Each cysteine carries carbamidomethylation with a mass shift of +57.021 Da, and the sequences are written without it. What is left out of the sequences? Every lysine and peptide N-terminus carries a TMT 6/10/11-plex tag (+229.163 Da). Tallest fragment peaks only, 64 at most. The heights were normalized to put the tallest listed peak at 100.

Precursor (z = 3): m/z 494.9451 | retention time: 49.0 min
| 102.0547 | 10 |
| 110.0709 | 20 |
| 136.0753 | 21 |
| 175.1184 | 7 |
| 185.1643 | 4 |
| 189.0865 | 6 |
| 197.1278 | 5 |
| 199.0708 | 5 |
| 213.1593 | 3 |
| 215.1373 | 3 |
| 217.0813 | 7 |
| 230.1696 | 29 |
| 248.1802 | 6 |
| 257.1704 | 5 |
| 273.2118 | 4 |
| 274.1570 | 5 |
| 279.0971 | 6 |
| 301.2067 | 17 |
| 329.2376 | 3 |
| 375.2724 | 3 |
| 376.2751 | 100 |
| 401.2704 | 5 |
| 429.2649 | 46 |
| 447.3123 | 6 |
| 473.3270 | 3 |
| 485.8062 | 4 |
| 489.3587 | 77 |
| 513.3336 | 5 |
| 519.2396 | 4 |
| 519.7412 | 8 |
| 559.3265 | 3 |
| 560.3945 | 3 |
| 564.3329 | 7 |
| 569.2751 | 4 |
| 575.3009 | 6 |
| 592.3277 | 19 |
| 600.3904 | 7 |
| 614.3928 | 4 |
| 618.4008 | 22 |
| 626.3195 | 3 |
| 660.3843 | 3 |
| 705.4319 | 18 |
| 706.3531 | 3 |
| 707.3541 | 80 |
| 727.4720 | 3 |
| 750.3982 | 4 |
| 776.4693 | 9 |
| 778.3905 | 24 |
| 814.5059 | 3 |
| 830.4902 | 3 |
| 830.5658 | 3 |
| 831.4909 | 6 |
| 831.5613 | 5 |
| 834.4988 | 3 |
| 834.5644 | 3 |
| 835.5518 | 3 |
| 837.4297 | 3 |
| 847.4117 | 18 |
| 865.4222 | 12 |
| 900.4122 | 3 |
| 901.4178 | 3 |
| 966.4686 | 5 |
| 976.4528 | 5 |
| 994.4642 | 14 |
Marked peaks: 102.0547 immonium E, 136.0753 immonium Y, 189.0865 int SE-28, 199.0708 int SE-18, 217.0813 int SE, 230.1696 intact tag, 273.2118 a1, 279.0971 int YD, 301.2067 b1, 376.2751 y1, 401.2704 a2, 429.2649 b2, 489.3587 y2, 564.3329 a3, 575.3009 b3-17, 592.3277 b3, 600.3904 y3-18, 618.4008 y3, 705.4319 y4, 707.3541 b4, 750.3982 a5, 776.4693 y5, 778.3905 b5, 837.4297 a6, 847.4117 b6-18, 865.4222 b6, 966.4686 a7, 976.4528 b7-18, 994.4642 b7
Best candidate: AQYDASELK - 0.99
PTMs: only the fixed ones
Formula: C60[13C]8H109N13[15N]2O21
Precursor mass error: +0.2 ppm
Intensity explained: 79%
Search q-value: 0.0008
Termini: one end was not made by the enzyme

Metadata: Sample from Felis catus. The sample: material: kidney cortex. Protein cleavage by trypsin. Instrument | Orbitrap Fusion Lumos.